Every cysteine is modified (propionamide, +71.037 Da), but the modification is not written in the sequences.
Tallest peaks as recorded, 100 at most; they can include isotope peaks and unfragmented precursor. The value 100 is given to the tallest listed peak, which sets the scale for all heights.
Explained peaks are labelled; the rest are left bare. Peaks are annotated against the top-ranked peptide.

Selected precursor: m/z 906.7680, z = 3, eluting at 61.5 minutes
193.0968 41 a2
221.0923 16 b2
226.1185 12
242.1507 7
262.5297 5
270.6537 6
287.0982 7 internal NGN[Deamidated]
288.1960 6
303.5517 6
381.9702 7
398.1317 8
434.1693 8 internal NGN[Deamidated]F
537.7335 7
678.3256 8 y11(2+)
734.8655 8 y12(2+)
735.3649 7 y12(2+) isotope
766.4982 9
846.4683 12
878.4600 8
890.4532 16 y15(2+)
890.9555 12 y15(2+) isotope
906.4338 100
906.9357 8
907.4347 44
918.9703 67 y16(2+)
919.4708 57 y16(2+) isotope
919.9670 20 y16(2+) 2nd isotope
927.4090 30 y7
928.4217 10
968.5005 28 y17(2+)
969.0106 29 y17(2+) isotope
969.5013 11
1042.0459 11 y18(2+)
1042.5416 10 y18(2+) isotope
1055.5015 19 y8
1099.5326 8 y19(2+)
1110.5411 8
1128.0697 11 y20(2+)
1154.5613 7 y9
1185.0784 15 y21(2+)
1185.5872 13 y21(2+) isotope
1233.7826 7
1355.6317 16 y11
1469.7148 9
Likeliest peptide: GYENGN[Deamidated]FVGPTIISNVKPNMTCYK, 0.60; else GYEN[Deamidated]GNFVGPTIISNVKPNMTCYK, 0.40
Protein: Methylmalonate-semialdehyde/malonate-semialdehyde dehydrogenase [acylating], mitochondrial (ALDH6A1, Q07536) | Species: Bos taurus | Measured neutral mass: 2717.282 Da

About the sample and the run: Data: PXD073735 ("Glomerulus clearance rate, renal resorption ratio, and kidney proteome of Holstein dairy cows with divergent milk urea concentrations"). Organism(s): Bos taurus. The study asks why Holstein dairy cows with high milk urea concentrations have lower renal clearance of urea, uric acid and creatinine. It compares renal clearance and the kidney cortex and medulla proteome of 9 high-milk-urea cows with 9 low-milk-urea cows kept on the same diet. Sample conditions: strain: German Holstein; material: kidney cortex and medulla; medium: total mixed ration, 15% crude protein. Proteins were subjected to digestion with trypsin. The peptides were measured on Q Exactive HF.